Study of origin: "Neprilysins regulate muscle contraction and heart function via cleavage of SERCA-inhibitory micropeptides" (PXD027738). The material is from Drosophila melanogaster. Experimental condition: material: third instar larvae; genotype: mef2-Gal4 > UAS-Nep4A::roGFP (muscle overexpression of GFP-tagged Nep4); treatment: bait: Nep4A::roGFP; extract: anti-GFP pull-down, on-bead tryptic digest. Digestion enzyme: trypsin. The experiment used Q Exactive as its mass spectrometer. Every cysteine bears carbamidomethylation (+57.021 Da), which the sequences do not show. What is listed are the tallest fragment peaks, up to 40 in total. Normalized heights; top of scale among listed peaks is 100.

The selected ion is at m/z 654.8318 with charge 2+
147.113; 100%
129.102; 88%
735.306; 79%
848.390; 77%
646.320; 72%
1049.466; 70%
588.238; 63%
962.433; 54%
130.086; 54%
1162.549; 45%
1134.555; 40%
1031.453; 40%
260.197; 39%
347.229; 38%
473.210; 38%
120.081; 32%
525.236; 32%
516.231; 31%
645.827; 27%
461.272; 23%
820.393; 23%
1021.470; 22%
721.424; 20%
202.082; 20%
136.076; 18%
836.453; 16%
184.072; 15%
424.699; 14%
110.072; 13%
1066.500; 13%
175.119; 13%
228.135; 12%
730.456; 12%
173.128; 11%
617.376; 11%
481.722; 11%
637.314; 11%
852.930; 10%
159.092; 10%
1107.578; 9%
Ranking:
  RSNDDFLNSLK (very strong, 99%)
Molecular formula: C55H89N17O20
Bond coverage: 7 of 10
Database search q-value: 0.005
Order taken from the database: R1-D4
Fragment ions: {"147.113": "y1", "129.102": "y1-H2O", "735.306": "b6", "848.390": "b7", "646.320": "precursor-NH3(2+)", "1049.466": "b9", "588.238": "b5", "962.433": "b8", "130.086": "y1-NH3", "1162.549": "b10", "1134.555": "a10", "1031.453": "b9-H2O", "260.197": "y2", "347.229": "y3", "473.210": "b4", "120.081": "immonium F", "525.236": "b9(2+)", "516.231": "b9-H2O(2+)", "645.827": "precursor-H2O(2+)", "461.272": "y4", "820.393": "a7", "1021.470": "a9", "721.424": "y6", "202.082": "internal SN", "836.453": "y7", "184.072": "internal SN-H2O", "424.699": "b7(2+)", "228.135": "internal LN", "481.722": "b8(2+)"}